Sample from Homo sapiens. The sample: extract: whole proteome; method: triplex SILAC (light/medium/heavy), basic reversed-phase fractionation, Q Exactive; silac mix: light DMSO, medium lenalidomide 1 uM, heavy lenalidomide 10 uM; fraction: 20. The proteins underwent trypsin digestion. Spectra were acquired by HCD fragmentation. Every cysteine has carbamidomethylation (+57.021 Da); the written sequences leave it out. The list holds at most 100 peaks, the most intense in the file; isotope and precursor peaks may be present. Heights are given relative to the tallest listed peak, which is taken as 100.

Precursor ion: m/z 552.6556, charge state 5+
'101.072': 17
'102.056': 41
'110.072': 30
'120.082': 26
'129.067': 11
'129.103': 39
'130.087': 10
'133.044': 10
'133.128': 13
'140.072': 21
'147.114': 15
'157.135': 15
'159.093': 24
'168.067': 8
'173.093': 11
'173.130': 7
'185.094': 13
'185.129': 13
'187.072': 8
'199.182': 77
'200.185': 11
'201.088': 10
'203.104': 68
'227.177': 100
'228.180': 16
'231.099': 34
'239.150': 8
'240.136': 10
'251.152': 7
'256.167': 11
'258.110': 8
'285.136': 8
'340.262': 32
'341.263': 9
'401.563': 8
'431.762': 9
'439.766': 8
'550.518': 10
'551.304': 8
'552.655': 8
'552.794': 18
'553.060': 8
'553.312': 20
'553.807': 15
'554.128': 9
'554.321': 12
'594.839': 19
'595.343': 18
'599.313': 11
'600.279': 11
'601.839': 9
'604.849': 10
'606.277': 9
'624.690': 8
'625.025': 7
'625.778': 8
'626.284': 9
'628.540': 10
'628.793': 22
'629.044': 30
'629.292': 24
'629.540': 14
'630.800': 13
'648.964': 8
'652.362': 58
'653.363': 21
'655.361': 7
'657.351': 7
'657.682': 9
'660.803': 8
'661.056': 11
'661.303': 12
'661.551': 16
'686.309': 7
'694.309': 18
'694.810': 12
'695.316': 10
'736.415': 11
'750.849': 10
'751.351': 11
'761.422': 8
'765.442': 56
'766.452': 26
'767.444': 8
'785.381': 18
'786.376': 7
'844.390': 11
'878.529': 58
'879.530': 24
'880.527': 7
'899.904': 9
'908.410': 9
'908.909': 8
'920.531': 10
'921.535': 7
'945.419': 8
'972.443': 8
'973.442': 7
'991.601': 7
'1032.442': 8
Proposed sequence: TEQKEAEGAEWLHFASCGEDHTVK (0.99)
Precursor mass error: +4.5 ppm
Share of listed intensity explained: 30%
Cleavages seen: 11 of 23
Protein match: Elongator complex protein 2 (ELP2, Q6IA86)
Location: 794-817
Species: Homo sapiens
Order taken from the database: T1-E2, Q3-E7, G8-A9, E10-W11, F14-A15, G18-E19, D20-V23
Fragment matches: {"203.104": "a2", "102.056": "immonium E", "129.103": "y1-H2O", "231.099": "b2", "110.072": "immonium H", "120.082": "immonium F", "159.093": "immonium W", "785.381": "y7", "694.309": "y12++", "101.072": "immonium Q", "147.114": "y1", "694.810": "y12++ 13C", "599.313": "y5", "751.351": "y13++ 13C", "695.316": "y12++ 13C2", "750.849": "y13++", "133.044": "immonium C(cam)", "130.087": "y1-NH3", "908.410": "y15++", "899.904": "y15-NH3++", "626.284": "y11++ 13C", "625.778": "y11++", "258.110": "AEG internal", "972.443": "y17++", "945.419": "y8", "1032.442": "y9", "552.655": "p^5", "908.909": "y15++ 13C"}